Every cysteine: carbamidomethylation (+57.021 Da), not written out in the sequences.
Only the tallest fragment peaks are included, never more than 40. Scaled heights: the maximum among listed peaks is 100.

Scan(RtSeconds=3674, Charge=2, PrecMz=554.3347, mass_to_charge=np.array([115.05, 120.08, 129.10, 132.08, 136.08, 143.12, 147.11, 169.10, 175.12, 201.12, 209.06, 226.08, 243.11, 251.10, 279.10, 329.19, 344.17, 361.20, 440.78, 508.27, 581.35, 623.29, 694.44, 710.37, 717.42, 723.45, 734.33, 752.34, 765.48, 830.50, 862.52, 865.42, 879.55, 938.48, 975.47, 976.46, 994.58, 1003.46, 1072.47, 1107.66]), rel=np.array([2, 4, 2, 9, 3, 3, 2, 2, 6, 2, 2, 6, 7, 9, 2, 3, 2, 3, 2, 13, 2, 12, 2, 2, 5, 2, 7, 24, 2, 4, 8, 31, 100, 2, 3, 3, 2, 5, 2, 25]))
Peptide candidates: {"LDPALLRPGR": 0.80}
Precursor neutral mass: 1106.655 Da
Peaks accounted for: 175.12 is y1 | 201.12 is a2 | 329.19 is y3 | 581.35 is y5-17 | 694.44 is y6-17 | 765.48 is y7-17 | 862.52 is y8-17 | 879.55 is y8 | 994.58 is y9 | 1107.66 is parent

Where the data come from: The peptides come from proteins digested with trypsin. The mass spectrometer was Orbitrap Exploris 480.